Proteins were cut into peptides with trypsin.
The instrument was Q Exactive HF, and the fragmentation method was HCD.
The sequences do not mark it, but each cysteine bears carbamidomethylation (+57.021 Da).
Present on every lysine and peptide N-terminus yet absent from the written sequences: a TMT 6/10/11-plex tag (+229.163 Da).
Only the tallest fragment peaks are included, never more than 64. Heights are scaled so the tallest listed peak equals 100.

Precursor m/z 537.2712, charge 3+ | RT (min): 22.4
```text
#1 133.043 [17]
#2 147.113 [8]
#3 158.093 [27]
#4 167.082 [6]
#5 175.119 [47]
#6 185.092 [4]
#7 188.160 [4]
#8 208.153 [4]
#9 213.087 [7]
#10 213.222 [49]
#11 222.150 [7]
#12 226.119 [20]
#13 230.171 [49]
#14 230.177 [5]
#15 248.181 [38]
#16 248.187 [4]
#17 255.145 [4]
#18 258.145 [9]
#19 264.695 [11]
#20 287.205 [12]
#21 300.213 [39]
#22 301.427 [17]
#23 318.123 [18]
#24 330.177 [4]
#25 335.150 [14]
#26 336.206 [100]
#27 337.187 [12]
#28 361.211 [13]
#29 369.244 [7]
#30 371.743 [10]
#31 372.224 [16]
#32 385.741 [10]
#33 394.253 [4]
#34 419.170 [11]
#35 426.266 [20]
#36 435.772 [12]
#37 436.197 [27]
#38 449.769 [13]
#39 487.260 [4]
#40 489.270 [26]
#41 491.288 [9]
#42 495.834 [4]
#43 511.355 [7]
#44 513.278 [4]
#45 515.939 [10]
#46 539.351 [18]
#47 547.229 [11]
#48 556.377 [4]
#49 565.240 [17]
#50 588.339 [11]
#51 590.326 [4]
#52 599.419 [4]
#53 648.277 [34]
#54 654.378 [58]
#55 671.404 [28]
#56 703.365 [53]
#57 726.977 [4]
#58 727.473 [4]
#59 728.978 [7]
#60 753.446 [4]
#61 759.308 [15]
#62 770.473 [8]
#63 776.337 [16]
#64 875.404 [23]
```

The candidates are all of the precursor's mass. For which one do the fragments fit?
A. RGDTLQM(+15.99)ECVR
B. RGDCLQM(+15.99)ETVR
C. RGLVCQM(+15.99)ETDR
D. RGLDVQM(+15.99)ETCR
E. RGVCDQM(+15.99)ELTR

Choice D, RGLDVQM(+15.99)ETCR.

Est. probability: 0.99
Annotation:
* 175.119 = y1+
* 335.150 = y2+
* 436.197 = y3+
* 565.240 = y4+
* 222.150 = b2++
* 556.377 = b3+
* 671.404 = b4+
* 336.206 = b4++
* 770.473 = b5+
* 385.741 = b5++
* 449.769 = b6++
* 158.093 = y1-NH3+
* 318.123 = y2-NH3+
* 419.170 = y3-NH3+
* 547.229 = y4-H2O+
* 648.277 = y5-CH4SO+
* 776.337 = y6-CH4SO+
* 875.404 = y7-CH4SO+
* 426.266 = b2-NH3+
* 539.351 = b3-NH3+
* 654.378 = b4-NH3+
* 753.446 = b5-NH3+
* 515.939 = precursor-CH4SO+++
* 133.043 = Imm-C(cam)
* 230.171 = tag ion